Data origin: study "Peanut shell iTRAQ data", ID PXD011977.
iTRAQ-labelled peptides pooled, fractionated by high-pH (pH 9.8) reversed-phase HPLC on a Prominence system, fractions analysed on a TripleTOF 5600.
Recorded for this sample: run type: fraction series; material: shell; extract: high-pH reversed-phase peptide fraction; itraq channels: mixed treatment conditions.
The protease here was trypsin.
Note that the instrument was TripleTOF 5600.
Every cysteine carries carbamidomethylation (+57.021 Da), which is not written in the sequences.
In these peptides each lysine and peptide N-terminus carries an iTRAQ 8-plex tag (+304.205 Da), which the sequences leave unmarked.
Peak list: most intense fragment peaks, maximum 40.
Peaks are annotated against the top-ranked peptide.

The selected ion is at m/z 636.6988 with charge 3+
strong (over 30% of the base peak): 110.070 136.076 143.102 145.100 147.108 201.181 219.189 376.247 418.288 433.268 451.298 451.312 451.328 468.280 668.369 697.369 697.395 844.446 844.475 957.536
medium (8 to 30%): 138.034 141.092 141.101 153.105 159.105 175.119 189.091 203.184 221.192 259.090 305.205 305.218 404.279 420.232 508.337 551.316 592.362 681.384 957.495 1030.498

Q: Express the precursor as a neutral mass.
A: The value is 1907.075 Da, the product of (m/z − 1.00728) and 3.

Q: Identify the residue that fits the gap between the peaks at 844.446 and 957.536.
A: The match is leucine or isoleucine (L/I): gap 113.090, residue mass 113.084.

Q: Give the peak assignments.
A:
136.076 → imm Y
451.312 → y1
468.280 → b1
508.337 → y2
551.316 → b2-H2O
697.395 → b3
844.446 → b4
957.536 → b5

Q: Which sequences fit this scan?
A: YTQFLLATASGK
How sure: 90%

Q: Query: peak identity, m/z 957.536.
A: m/z 957.536 is due to b5, that is, the first 5 residues (YTQFL), charge 1+.

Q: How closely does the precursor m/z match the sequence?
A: A theoretical m/z of 636.7065 puts the error at -12.1 ppm.